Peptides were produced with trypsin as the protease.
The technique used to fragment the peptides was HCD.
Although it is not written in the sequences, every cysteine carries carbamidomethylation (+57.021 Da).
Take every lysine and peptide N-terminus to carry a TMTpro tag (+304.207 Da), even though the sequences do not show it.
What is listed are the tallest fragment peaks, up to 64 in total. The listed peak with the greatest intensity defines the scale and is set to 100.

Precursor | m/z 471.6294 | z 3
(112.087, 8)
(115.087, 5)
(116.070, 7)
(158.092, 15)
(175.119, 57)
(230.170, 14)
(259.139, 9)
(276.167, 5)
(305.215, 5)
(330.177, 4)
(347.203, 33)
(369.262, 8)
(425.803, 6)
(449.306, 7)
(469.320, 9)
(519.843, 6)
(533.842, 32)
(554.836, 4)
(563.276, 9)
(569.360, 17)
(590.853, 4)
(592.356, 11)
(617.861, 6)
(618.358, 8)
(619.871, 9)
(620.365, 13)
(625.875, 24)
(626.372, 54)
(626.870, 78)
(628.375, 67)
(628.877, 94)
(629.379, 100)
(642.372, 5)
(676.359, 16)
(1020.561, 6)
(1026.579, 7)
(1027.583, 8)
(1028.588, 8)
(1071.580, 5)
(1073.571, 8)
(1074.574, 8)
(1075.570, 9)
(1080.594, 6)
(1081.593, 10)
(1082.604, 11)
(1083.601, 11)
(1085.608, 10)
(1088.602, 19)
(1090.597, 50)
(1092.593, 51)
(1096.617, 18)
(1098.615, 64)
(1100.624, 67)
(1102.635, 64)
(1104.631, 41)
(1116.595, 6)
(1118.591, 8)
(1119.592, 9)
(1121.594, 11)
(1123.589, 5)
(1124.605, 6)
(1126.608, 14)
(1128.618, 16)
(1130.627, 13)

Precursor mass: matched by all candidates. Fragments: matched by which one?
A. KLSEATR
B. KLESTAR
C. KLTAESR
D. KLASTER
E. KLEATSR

Choice A (KLSEATR).

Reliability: very high
Interpreted peaks:
112.087,R-NH3 immonium
158.092,y1-NH3
175.119,y1
259.139,y2-NH3
276.167,y2
305.215,whole tag
330.177,y3-NH3
347.203,y3
369.262,b1++
425.803,b2++
469.320,b3++
533.842,b4++
563.276,y5
569.360,b5++
676.359,y6